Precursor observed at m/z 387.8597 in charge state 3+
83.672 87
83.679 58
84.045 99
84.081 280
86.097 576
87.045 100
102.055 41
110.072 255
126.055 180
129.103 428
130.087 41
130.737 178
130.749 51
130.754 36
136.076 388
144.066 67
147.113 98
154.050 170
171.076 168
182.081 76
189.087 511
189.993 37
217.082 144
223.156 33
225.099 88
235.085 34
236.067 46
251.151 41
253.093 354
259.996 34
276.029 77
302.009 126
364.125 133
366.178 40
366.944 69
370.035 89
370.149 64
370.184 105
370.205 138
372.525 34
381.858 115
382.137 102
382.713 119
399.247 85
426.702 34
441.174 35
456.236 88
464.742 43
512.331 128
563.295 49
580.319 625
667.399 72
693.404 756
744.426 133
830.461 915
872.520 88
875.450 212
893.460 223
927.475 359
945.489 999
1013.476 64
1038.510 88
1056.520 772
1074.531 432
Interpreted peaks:
y_1 +Y	182.081
y_4 +NRK	580.319
y_5 +I	693.404
y_6 +H	830.461
y_7 +D	945.489
y_8 +E	1074.531
b_2 +SE	217.082
b_4++ +DH	235.085
b_7++ +INR	426.702
y_4-NH3	563.295
y_7-H2O	927.475
y_8-H2O	1056.520
a_2	189.087
prec-H2O+++	381.858
int HI-CO	223.156
int DH-CO	225.099
int HI	251.151
int DH	253.093
int EDH-H2O	364.125
int DHI	366.178
int EDH	382.137
int NRK	399.247
int INRK	512.331
imm(E-H2O)	84.045
imm(K-NH3)	84.081
imm(L/I)	86.097
imm(E)	102.055
imm(H)	110.072
imm(Y)	136.076
Best hit: SEDHINRKY (confident)
Calculated mass: 1160.5574 Da
Share of listed intensity explained: 70%
Bond coverage: 7 of 8
Source protein: Pleckstrin homology domain-containing family A member 5 (PLEKHA5, Q9HAU0)
Location: 226-234
Observed mass: 1160.557 Da
Order not fixed by the main ion series: N6-R7

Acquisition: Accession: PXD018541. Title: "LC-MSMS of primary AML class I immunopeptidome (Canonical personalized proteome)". Species of origin: Homo sapiens. The study sought tumor-specific antigens for an anti-leukemia vaccine by deep profiling of MHC class I-presented peptides from primary acute myeloid leukemia samples of 19 patients. Immunopeptidomes were searched against personalized canonical proteomes derived from each patient's RNA sequencing. One patient sample was expanded as a xenograft tumor in immunodeficient mice. Sample details: material: leukemic blasts; clinical group: acute myeloid leukemia; extract: MHC class I peptides. The workflow contained no protease digestion step. The mass spectrometer was Q Exactive HF.